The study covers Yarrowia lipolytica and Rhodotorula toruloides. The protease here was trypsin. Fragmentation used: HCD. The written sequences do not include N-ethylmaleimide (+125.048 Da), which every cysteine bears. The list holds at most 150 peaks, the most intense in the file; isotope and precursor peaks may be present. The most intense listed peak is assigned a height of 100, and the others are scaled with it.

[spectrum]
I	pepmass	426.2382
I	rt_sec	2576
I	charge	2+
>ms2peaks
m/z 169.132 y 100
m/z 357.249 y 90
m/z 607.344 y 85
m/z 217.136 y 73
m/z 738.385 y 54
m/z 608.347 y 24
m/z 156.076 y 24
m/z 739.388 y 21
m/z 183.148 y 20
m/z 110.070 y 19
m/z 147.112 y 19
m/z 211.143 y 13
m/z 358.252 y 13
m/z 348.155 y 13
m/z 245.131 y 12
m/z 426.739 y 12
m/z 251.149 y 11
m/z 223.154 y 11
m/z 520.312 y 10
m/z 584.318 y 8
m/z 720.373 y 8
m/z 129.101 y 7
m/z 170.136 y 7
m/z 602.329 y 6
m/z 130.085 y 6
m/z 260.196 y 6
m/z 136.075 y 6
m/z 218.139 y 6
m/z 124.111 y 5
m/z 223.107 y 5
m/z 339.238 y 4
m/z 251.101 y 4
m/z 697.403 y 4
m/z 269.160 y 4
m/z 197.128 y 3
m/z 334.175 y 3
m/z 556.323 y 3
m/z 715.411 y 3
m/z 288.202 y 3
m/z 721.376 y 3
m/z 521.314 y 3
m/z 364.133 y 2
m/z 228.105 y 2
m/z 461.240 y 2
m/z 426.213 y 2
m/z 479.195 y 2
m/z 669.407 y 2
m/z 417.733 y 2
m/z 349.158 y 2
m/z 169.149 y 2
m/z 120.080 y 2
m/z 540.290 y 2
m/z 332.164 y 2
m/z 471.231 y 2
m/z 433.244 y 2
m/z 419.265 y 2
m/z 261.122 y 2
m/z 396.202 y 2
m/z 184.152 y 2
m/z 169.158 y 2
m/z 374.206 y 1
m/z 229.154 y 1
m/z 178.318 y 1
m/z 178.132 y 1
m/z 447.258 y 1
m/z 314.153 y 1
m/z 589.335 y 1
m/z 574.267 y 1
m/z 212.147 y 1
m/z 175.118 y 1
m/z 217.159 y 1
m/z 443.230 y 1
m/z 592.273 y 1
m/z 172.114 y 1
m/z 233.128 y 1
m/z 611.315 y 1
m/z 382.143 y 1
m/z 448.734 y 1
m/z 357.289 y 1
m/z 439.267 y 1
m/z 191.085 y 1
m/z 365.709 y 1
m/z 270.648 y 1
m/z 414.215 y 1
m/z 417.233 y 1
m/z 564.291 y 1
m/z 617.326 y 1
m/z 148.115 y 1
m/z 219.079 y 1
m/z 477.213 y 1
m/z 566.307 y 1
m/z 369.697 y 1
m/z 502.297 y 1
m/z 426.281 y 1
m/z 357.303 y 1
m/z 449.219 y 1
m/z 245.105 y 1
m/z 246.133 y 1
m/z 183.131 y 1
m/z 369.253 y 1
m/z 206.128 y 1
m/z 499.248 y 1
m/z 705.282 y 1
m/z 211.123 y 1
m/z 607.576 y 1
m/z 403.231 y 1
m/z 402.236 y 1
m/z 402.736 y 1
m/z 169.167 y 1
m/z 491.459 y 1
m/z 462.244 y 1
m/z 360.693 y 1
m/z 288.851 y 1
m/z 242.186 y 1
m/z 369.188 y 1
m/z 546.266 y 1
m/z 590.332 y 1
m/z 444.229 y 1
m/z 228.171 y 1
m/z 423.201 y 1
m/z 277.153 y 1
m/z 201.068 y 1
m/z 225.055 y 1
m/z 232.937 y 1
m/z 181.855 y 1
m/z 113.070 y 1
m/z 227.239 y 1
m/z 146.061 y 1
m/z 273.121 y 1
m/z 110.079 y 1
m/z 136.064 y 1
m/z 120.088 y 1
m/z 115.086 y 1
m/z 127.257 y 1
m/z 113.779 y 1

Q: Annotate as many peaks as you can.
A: {"147.112": "y1 +K", "260.196": "y2 +I", "357.249": "y3 +P", "520.312": "y4 +Y", "607.344": "y5 +S", "738.385": "y6 +M", "369.697": "y6++", "245.131": "b2 +LM", "332.164": "b3 +S", "592.273": "b5 +YP", "129.101": "y1-H2O", "130.085": "y1-NH3", "242.186": "y2-H2O", "339.238": "y3-H2O", "502.297": "y4-H2O", "589.335": "y5-H2O", "720.373": "y6-H2O", "360.693": "y6-H2O++", "314.153": "b3-H2O", "477.213": "b4-H2O", "574.267": "b5-H2O", "217.136": "a2", "417.233": "prec-H2O++", "183.148": "int PI-CO", "191.085": "int MS-CO", "201.068": "int MS-H2O", "211.143": "int PI", "219.079": "int MS", "223.107": "int SY-CO", "233.128": "int YP-CO", "251.101": "int SY", "261.122": "int YP", "348.155": "int SYP", "364.133": "int MSY-H2O", "374.206": "int YPI", "382.143": "int MSY", "461.240": "int SYPI", "479.195": "int MSYP", "136.075": "imm Y", "148.115": "y1 isotope", "184.152": "int PI-CO isotope", "212.147": "int PI isotope", "218.139": "a2 isotope", "246.133": "b2 isotope", "349.158": "int SYP isotope", "358.252": "y3 isotope", "462.244": "int SYPI isotope", "521.314": "y4 isotope", "608.347": "y5 isotope", "721.376": "y6-H2O isotope", "739.388": "y6 isotope"}

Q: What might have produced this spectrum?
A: LMSYPIK
ID confidence: 0.99

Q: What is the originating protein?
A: RHTO0S20e01200g1_1 (RHTO0S_20e01200g, A0A061BLD1, Rhodotorula toruloides), residues 113 to 119 (other genes whose proteins hold it: 1).